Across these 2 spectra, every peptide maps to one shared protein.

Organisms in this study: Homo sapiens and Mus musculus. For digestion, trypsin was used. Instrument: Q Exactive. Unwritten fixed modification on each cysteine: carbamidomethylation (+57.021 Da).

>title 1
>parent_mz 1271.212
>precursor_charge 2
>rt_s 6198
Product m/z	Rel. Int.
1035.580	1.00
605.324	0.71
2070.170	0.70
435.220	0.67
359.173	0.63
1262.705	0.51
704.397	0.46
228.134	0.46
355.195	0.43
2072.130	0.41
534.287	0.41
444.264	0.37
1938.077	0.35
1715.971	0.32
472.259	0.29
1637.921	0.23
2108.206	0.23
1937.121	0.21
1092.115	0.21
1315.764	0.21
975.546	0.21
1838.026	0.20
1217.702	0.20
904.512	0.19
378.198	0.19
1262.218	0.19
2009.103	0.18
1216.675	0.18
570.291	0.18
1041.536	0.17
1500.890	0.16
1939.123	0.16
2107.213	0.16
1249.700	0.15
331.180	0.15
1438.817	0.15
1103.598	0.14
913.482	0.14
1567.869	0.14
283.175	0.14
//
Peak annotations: 228.134 [b3], 331.180 [a4], 355.195 [int PEK], 359.173 [b4], 378.198 [y4], 435.220 [y5], 444.264 [a5], 472.259 [b5], 534.287 [y6], 570.291 [int PEKSQ], 605.324 [y7], 704.397 [y8], 904.512 [y10], 913.482 [b9], 975.546 [y11], 1035.580 [y21++], 1041.536 [b10], 1092.115 [y22++], 1103.598 [y12], 1216.675 [y13], 1262.218 [p-H2O++], 1262.705 [p-NH3++], 1315.764 [y14], 1438.817 [b14], 1500.890 [y16], 1637.921 [b16], 1715.971 [y18], 1838.026 [b18], 1937.121 [b19], 2070.170 [y21], 2107.213 [b21], 2108.206 [b21 13C]
Candidate peptides: {"GGIMLPEKSQGKVLQATVVAVGSGSK": 0.99}

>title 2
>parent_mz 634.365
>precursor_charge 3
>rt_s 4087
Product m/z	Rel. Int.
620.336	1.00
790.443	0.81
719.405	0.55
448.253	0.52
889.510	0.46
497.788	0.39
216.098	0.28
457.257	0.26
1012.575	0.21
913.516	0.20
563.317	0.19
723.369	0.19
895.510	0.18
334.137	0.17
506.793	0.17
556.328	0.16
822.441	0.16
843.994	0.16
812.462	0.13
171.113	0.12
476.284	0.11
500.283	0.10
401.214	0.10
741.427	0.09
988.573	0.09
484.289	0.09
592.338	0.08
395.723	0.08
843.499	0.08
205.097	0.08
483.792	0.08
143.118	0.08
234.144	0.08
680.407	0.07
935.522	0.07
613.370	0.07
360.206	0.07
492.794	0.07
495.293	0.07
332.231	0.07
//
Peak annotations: 143.118 [int VA-CO], 171.113 [int VA], 216.098 [b2], 332.231 [y3], 360.206 [y8++], 395.723 [y9++], 401.214 [b4], 448.253 [b9-H2O++], 457.257 [b9++], 476.284 [y5], 497.788 [b10-H2O++], 500.283 [b5], 506.793 [b10++], 556.328 [b11++], 563.317 [y6], 613.370 [b6], 620.336 [y7], 719.405 [y8], 741.427 [b7], 790.443 [y9], 812.462 [b8], 843.499 [y18++], 843.994 [y18++ 13C], 889.510 [y10], 895.510 [b9-H2O], 913.516 [b9], 988.573 [y11], 1012.575 [b10]
Candidate peptides: {"SQGKVLQATVVAVGSGSKGK": 0.99}

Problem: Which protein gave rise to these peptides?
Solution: 10 kDa heat shock protein, mitochondrial (HSPE1, P61604, Homo sapiens).

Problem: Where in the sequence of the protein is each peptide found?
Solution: GGIMLPEKSQGKVLQATVVAVGSGSK (29-54), SQGKVLQATVVAVGSGSKGK (37-56).

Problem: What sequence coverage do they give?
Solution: They cover 27% of the protein, 28 of its 102 residues.